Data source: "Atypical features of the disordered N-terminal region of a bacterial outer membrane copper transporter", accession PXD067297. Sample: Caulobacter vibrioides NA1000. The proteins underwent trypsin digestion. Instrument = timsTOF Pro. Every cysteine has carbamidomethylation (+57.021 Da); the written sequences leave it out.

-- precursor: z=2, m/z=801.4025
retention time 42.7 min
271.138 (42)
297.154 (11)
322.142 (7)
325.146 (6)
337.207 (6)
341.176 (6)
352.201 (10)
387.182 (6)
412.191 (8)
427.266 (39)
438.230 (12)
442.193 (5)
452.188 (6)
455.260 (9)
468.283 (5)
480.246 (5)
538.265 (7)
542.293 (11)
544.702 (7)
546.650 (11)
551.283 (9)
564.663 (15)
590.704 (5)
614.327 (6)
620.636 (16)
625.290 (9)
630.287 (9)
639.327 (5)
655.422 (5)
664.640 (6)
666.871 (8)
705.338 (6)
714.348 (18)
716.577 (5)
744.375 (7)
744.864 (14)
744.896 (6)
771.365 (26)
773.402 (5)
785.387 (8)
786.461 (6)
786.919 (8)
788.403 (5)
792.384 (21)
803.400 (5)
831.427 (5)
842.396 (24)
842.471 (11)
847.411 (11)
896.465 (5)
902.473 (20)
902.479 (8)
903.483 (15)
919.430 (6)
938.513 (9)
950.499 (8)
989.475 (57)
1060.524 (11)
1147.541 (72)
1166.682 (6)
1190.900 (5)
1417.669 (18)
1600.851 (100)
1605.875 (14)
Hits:
1. IANGVSAFAGYAEGFK - very strong
PTMs: none | Chemical formula: C74H108N18O22 | Mass error: +1.2 ppm | Bonds covered: 10 of 15 | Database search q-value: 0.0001 | Protein's organism: Caulobacter vibrioides | Neutral mass: 1600.790 Da | Order not shown by the fragments: N3-V5, E13-K16
Ions assigned: internal-NGV (271.14), a5 (427.27), b5-NH3 (438.23), b5 (455.26), y4 (480.25), b6 (542.29), y5 (551.28), y6 (714.35), y15++ (744.86), y7 (771.37), precursor-H2O++ (792.38), b9 (831.43), y8 (842.40), y9 (989.48), y10 (1060.52), y11 (1147.54), y14 (1417.67)